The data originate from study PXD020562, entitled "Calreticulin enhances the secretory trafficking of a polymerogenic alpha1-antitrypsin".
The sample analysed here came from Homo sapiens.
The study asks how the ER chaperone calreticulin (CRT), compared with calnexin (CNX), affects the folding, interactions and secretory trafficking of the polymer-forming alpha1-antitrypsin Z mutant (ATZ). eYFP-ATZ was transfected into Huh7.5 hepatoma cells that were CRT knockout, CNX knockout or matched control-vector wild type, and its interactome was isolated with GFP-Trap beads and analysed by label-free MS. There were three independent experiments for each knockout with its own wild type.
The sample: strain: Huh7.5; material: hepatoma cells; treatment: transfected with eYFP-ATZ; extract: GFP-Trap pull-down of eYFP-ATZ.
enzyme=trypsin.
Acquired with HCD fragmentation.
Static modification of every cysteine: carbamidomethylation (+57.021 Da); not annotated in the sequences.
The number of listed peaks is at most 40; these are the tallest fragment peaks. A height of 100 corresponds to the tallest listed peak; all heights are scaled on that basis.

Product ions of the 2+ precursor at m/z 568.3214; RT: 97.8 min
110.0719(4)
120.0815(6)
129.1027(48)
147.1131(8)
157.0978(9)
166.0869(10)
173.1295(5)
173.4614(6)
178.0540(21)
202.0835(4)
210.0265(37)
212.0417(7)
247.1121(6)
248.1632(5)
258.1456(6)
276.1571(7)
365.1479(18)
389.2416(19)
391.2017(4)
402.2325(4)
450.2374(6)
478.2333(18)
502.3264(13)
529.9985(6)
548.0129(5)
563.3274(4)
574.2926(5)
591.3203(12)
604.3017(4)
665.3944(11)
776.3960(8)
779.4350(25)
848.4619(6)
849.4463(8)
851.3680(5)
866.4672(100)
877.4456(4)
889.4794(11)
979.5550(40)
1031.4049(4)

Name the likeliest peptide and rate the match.
  GVISNYLLEK (confidence 99%)

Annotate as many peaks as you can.
147.11 = y1 | 276.16 = y2 | 389.24 = y3 | 502.33 = y4 | 665.39 = y5 | 779.44 = y6 | 866.47 = y7 | 979.56 = y8 | 157.10 = b2 | 258.15 = y2-H2O | 848.46 = y7-H2O | 849.45 = y7-NH3 | 129.10 = a2 | 202.08 = internal-SN | 365.15 = internal-SNY | 391.20 = internal-NYL | 478.23 = internal-ISNY

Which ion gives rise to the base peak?
Identity of m/z 866.4672: y7 - the last 7 residues (SNYLLEK), charge 1+.

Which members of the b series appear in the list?
b2.